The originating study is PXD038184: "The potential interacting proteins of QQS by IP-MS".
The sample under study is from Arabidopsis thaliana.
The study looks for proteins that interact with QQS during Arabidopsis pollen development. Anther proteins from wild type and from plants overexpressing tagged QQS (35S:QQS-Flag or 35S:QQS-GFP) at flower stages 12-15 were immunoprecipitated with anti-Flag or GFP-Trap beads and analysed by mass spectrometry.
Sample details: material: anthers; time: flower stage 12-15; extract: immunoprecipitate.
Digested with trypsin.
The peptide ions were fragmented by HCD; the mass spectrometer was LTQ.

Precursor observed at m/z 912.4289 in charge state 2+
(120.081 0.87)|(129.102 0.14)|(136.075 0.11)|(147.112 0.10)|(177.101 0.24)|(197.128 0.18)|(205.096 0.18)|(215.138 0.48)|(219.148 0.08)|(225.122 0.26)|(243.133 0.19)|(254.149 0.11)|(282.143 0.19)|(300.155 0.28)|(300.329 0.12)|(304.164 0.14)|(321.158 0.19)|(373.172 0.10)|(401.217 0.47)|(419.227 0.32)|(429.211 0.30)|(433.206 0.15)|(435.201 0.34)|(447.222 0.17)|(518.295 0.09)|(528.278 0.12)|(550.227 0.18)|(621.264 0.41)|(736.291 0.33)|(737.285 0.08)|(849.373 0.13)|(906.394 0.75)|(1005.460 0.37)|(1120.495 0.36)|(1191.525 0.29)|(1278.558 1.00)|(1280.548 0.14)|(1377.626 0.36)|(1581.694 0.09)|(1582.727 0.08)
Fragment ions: 147.11 is y1 | 321.16 is y2 | 435.20 is y3 | 550.23 is y4 | 621.26 is y5 | 736.29 is y6 | 849.37 is y7 | 906.39 is y8 | 1005.46 is y9 | 1120.50 is y10 | 1191.53 is y11 | 1278.56 is y12 | 1377.63 is y13 | 243.13 is b2 | 300.16 is b3 | 447.22 is b4 | 129.10 is y1-H2O | 225.12 is b2-H2O | 282.14 is b3-H2O | 429.21 is b4-H2O | 528.28 is b5-H2O | 215.14 is a2 | 419.23 is a4 | 177.10 is GF-CO internal | 205.10 is GF internal | 304.16 is GFV internal | 373.17 is VSAD internal | 120.08 is imm F
Likeliest peptide: EIGFVSADVGLDADNC(+71.04)K [90%]
Modifications: propionamide on C16; Chemical formula: C77H122N20O29S; Calculated mass: 1822.8407 Da; Mass error: +1.4 ppm; Bonds covered: 15 of 16; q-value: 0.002